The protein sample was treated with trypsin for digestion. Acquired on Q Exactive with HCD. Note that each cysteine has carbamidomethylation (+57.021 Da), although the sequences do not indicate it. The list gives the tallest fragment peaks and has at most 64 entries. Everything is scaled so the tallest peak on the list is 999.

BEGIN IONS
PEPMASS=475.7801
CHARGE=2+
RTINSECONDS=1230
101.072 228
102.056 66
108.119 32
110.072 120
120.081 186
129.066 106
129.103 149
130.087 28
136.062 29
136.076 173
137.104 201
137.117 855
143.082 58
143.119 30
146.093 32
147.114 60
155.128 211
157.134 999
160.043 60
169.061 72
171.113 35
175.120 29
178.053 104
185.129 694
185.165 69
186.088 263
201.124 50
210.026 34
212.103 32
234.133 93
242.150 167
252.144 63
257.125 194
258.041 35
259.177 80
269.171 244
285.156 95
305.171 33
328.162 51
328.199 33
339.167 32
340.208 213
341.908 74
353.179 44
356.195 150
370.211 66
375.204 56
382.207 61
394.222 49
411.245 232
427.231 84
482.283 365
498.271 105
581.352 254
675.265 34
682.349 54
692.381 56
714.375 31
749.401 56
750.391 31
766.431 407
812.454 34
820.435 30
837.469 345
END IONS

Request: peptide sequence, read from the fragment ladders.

Precursor m/z 475.7801 at 2+ works out to 949.546 Da neutral mass.

The y ions, taken from the C-terminus, build up from water plus a proton (19.018):
y1 155.128: +136.110 = K(+8.01)
y2 269.171: +114.043 = N
y3 340.208: +71.037 = A
y4 411.245: +71.037 = A
y5 482.283: +71.038 = A
y6 581.352: +99.069 = V
y8 766.431: +185.079 = possibly A + N, or G + Q
y9 837.469: +71.038 = A
From: last y ion; to: whole peptide (MH+); difference: 113.08 = L/I

b series (read from the N-terminus; start 1.007, a proton):
b2 185.129: +184.122 = possibly A + L/I
b3 242.150: +57.021 = G
b4 370.211: +128.061 = Q

The matched peptide is IAGQVAAANK[Label:13C(6)15N(2)], calculated mass 949.544 Da. The mass differences alone cannot distinguish L from I.

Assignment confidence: high, 99%
Annotated peaks: y1 (155.128); y2 (269.171); y3 (340.208); y4 (411.245); y5 (482.283); y6 (581.352); y8 (766.431); y9 (837.469); b2 (185.129); b3 (242.150); b4 (370.211); y1-H2O (137.117); y2-NH3 (252.144); y4-NH3 (394.222); y7-NH3 (692.381); y8-NH3 (749.401); y8-NH3²⁺ (375.204); y9-NH3 (820.435); b4-NH3 (353.179); a2 (157.134); int AG (129.066); int AA (143.082); int VA-CO (143.119); int VA (171.113); int GQ (186.088); int AGQ (257.125); int GQV (285.156); int AAAN (328.162); int AGQV (356.195); immonium Q (101.072)